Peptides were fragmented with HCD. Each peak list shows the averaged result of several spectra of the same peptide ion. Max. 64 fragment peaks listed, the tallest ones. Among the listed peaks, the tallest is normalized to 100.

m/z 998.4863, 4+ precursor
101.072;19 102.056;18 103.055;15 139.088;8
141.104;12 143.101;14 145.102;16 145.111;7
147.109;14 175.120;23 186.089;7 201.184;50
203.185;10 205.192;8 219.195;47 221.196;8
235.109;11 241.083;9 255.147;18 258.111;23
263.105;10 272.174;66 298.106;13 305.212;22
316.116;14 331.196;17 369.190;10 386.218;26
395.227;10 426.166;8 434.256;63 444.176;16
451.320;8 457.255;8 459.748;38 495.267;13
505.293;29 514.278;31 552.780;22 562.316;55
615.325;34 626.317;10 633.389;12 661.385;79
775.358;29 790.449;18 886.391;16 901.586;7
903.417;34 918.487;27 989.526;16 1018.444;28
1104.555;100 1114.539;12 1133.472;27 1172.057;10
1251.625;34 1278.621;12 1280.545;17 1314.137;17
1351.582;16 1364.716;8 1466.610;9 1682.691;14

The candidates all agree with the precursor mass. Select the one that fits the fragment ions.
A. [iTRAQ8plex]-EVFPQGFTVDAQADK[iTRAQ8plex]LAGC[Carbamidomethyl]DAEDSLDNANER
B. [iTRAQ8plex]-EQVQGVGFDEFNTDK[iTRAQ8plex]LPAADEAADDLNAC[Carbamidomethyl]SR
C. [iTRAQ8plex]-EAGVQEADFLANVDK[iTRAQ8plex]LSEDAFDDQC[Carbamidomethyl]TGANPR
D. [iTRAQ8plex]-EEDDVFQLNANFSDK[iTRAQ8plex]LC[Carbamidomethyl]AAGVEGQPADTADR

Option C. Tally of matched b and y ions: 3 for A, 4 for B, 27 for C and 2 for D.

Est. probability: 0.99
Assignments: y_1+ at 175.12; y_2+ at 272.17; y_3+ at 386.22; y_4+ at 457.26; y_5+ at 514.28; y_6+ at 615.33; y_7+ at 775.36; y_8+ at 903.42; y_9+ at 1018.44; y_10+ at 1133.47; y_11+ at 1280.55; y_12+ at 1351.58; y_13+ at 1466.61; y_15+ at 1682.69; y_17++ at 1114.54; y_18++ at 1172.06; y_20++ at 1278.62; y_21++ at 1314.14; b_1+ at 434.26; b_2+ at 505.29; b_3+ at 562.32; b_4+ at 661.39; b_6+ at 918.49; b_7+ at 989.53; b_8+ at 1104.56; b_9+ at 1251.63; b_10+ at 1364.72; y_2-NH3+ at 255.15; y_3-NH3+ at 369.19; y_8-NH3+ at 886.39; a_4+ at 633.39; internal AN at 186.09; internal DF-CO at 235.11; internal QE at 258.11; internal DF at 263.11; internal EAD-H2O at 298.11; internal EAD at 316.12; internal QEAD at 444.18; Imm-Q at 101.07; Imm-E at 102.06; tag ion at 305.21